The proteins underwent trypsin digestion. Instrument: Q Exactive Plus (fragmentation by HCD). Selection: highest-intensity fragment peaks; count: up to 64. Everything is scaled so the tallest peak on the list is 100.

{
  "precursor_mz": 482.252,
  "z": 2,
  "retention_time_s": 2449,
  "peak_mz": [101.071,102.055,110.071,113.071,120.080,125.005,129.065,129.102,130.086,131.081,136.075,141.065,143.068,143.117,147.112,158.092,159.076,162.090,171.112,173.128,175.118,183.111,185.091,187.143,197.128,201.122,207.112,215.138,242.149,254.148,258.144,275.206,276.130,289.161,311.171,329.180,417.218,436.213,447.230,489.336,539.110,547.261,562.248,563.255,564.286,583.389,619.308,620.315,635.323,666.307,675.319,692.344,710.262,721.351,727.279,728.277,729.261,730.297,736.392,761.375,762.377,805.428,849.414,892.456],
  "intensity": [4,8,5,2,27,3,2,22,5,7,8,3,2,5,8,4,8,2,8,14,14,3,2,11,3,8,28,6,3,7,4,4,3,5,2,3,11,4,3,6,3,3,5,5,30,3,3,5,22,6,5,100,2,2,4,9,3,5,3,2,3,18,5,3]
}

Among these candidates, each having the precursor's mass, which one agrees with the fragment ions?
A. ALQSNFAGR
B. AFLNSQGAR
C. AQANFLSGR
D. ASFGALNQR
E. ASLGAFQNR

E. Matches (b and y ions) = 3 for A, 2 for B, 2 for C, 5 for D and 10 for E.

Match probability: 0.99
Fragment annotation: imm. Q at 101.071, imm. F at 120.080, internal GA at 129.065, a2 at 131.081, b2-H2O at 141.065, internal LG-CO at 143.117, y1-NH3 at 158.092, b2 at 159.076, internal LG at 171.112, internal SL-CO at 173.128, y1 at 175.118, internal SL-H2O at 183.111, internal SL at 201.122, internal LGA at 242.149, b3-H2O at 254.148, internal SLG at 258.144, y2 at 289.161, b4-H2O at 311.171, b4 at 329.180, y3 at 417.218, y4-NH3 at 547.261, y4 at 564.286, y5 at 635.323, y6-NH3 at 675.319, y6 at 692.344, y7 at 805.428, y8 at 892.456